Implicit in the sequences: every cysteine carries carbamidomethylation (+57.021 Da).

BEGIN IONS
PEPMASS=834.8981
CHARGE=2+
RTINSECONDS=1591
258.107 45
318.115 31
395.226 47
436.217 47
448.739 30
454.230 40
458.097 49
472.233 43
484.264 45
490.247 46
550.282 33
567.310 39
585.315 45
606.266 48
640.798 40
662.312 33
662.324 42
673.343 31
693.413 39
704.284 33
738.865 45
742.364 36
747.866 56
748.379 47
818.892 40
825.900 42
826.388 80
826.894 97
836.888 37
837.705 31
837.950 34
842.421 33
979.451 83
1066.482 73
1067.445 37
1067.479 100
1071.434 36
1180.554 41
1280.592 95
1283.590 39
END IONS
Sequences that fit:
1. SSTLTLSSTEYQSHK 90%
Precursor mass error: -11.1 ppm; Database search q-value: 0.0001; Observed mass: 1667.782 Da
Ion assignments: 258.107 -> b3-H2O; 472.233 -> b5-H2O; 490.247 -> b5; 585.315 -> b6-H2O; 640.798 -> y11 2+; 662.324 -> y5; 738.865 -> y13-H2O 2+; 747.866 -> y13 2+; 825.900 -> prec-H2O 2+; 826.388 -> prec-NH3 2+; 826.894 -> prec-NH3 2+ isotope; 979.451 -> y8; 1066.482 -> y9; 1280.592 -> y11

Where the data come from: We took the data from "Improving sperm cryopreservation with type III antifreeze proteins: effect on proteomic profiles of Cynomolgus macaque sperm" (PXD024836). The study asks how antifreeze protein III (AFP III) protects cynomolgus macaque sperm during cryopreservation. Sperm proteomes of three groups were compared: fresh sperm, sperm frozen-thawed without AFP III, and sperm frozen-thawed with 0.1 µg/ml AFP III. Experimental condition: organism: Macaca fascicularis; material: sperm. Protease used: trypsin. Acquisition instrument: timsTOF Pro.